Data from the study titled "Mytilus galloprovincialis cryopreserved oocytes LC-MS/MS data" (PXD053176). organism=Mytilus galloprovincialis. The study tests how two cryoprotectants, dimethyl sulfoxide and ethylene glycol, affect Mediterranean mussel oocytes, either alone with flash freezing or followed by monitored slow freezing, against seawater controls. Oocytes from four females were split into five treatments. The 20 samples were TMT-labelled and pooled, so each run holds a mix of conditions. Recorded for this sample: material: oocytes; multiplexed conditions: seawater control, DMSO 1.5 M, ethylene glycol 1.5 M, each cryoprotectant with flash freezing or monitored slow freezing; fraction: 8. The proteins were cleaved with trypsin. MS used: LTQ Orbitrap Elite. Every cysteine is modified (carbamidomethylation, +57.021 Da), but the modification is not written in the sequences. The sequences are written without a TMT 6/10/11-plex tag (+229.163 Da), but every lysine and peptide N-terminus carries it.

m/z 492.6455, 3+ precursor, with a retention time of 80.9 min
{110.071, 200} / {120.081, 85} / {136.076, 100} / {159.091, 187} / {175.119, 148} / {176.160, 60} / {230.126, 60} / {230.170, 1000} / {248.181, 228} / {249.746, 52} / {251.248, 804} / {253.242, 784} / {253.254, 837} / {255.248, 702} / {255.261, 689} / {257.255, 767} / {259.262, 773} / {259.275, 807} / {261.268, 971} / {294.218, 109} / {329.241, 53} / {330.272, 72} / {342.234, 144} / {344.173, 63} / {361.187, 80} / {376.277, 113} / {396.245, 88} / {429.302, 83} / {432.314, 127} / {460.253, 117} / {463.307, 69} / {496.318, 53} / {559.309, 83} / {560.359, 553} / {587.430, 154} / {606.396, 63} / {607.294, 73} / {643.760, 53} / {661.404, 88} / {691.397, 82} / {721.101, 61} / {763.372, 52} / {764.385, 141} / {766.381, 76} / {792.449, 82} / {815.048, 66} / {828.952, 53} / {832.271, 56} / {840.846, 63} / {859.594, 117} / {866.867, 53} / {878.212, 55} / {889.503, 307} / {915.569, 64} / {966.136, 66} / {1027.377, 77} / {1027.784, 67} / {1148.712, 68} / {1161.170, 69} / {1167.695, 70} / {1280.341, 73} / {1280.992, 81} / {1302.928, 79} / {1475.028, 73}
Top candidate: KPTMPSK
Conf.: 90%
Chemical formula: C58[13C]12H121N12[15N]3O16S
Theoretical neutral mass: 1474.9150 Da
Error: -0.2 ppm
Intensity explained: 18%
Backbone bonds with an ion: 6 of 6
Protein match: Mitochondrial import receptor subunit TOM70 (MGAL_10B059104, A0A8B6EBS0)
Observed mass: 1474.915 Da
Ion assignments:
| m/z | ion |
|---|---|
| 376.277 | y1 |
| 463.307 | y2 |
| 560.359 | y3 |
| 691.397 | y4 |
| 792.449 | y5 |
| 889.503 | y6 |
| 587.430 | b1 |
| 294.218 | b1 2+ |
| 230.170 | intact tag |